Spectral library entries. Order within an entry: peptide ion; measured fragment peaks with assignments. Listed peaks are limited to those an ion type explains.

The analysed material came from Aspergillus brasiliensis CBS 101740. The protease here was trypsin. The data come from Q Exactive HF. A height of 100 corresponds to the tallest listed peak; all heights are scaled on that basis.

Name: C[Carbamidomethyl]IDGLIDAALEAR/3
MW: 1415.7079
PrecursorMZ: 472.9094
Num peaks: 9
175.119 40 y1
246.128 42 a2
246.156 87 y2
375.198 63 y3
446.167 37 b4
488.279 100 y4
559.321 53 y5
630.352 45 y6
745.380 70 y7
Estimated confidence: 0.99

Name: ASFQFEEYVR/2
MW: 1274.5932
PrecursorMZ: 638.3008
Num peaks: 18
101.071 16 immonium Q
102.055 10 immonium E
120.081 100 immonium F
136.076 19 immonium Y
159.076 9 b2
175.119 31 y1
207.113 15 internal SF-28
235.108 8 internal SF
274.189 10 y2
276.134 17 internal FQ
288.133 13 b3-18
437.252 13 y3
476.728 11 y7-18^2
566.290 11 y4
695.331 19 y5
842.405 78 y6
953.433 14 y7-17
970.454 13 y7
Estimated confidence: 0.90

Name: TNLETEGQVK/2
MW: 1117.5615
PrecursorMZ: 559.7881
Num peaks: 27
84.045 6 immonium E-18
84.081 5 immonium K-17
86.097 14 immonium L/I
87.055 4 immonium N
101.071 3 immonium Q
129.102 12 y1-18
130.085 8 y1-17
147.113 15 y1
186.086 6 internal GQ
188.101 8 a2
198.085 5 b2-18
199.070 8 b2-17
215.137 4 internal LE-28
216.097 100 b2
231.096 8 internal ET
243.133 8 internal LE
246.179 7 y2
285.156 4 internal GQV
312.153 5 b3-17
315.130 4 internal EGQ
329.180 11 b3
416.174 8 internal TEGQ
431.261 22 y4
661.351 45 y6
772.376 12 y7-18
790.394 29 y7
903.476 32 y8
Estimated confidence: 0.99

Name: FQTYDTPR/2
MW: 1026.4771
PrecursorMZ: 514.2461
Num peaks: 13
84.044 4 immonium Q-17
120.081 100 immonium F
136.075 8 immonium Y
175.118 13 y1
255.144 10 y2-17
259.107 16 b2-17
272.171 11 y2
276.133 17 b2
373.218 19 y3
488.245 8 y4
651.305 14 y5
752.356 61 y6
863.385 8 y7-17
Estimated confidence: 0.99